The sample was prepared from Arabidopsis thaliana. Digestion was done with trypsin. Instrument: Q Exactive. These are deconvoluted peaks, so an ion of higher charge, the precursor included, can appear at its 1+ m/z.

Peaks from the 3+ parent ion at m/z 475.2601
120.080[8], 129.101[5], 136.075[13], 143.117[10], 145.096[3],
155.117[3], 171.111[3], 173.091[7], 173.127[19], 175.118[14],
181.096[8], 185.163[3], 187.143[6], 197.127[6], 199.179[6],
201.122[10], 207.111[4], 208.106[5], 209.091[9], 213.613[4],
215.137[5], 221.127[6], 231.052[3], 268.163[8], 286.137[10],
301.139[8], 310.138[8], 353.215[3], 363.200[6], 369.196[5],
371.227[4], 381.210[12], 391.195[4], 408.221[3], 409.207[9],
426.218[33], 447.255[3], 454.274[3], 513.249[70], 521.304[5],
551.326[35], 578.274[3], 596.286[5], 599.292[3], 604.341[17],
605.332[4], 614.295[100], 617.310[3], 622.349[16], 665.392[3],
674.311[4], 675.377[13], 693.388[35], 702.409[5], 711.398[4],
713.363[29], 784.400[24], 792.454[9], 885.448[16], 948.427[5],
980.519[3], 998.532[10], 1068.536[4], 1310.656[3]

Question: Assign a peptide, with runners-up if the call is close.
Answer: QPTVLTAVTSGGHR - high, 99%

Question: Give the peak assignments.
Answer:
m/z 143.117: int AV-CO
m/z 145.096: int TA-CO
m/z 171.111: int AV
m/z 173.091: int TA
m/z 173.127: int TV-CO
m/z 175.118: y1
m/z 187.143: int LT-CO
m/z 197.127: int LT-H2O
m/z 201.122: int TV
m/z 208.106: b2-H2O
m/z 209.091: b2-NH3
m/z 213.613: y4^2
m/z 215.137: int LT
m/z 310.138: b3-NH3
m/z 369.196: y3
m/z 408.221: b4-H2O
m/z 409.207: b4-NH3
m/z 426.218: y4
m/z 513.249: y5
m/z 521.304: b5-H2O
m/z 596.286: y6-H2O
m/z 614.295: y6
m/z 622.349: b6-H2O
m/z 693.388: b7-H2O
m/z 711.398: b7
m/z 713.363: y7
m/z 784.400: y8
m/z 792.454: b8-H2O
m/z 885.448: y9
m/z 980.519: y10-H2O
m/z 998.532: y10

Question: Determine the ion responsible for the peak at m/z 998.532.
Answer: The ion y10 gives the peak at m/z 998.532; it corresponds to the last 10 residues (LTAVTSGGHR), charge 1+.

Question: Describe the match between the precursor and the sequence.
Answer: +0.4 ppm, based on a calculated m/z of 475.2599.